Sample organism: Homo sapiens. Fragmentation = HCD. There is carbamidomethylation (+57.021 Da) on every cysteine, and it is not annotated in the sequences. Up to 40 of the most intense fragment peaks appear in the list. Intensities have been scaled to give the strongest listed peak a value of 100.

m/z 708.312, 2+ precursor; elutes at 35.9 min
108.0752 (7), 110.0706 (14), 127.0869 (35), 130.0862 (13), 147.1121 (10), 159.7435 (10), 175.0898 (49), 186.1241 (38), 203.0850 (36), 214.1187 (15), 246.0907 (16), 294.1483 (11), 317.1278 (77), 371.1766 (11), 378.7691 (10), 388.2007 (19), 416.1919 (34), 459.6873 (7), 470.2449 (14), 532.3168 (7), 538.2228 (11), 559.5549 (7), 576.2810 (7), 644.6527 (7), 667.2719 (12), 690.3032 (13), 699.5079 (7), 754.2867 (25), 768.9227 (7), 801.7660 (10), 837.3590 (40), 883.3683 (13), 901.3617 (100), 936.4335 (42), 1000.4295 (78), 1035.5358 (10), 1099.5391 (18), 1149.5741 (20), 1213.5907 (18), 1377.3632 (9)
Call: AMNVVFSEDEM[+15.9949]K
Chance of being right: 0.99
PTMs: oxidation on M11; Bonds covered: 9 of 11; From protein: Carbamoyl-phosphate synthase [ammonia], mitochondrial (CPS1, P31327); Organism: Homo sapiens; Stretches of unproven order: A1-M2, D9-E10
Ions assigned:
| m/z | ion |
|---|---|
| 901.3617 | y7 |
| 1000.4295 | y8 |
| 317.1278 | b3 |
| 175.0898 | a2 |
| 936.4335 | y8-64 |
| 837.3590 | y7-64 |
| 186.1241 | int. NV-28 |
| 203.0850 | b2 |
| 416.1919 | b4 |
| 754.2867 | y6 |
| 388.2007 | a4 |
| 246.0907 | int. MN |
| 214.1187 | int. NV |
| 130.0862 | y1-17 |
| 667.2719 | y5 |
| 538.2228 | y4 |
| 294.1483 | y2 |
| 147.1121 | y1 |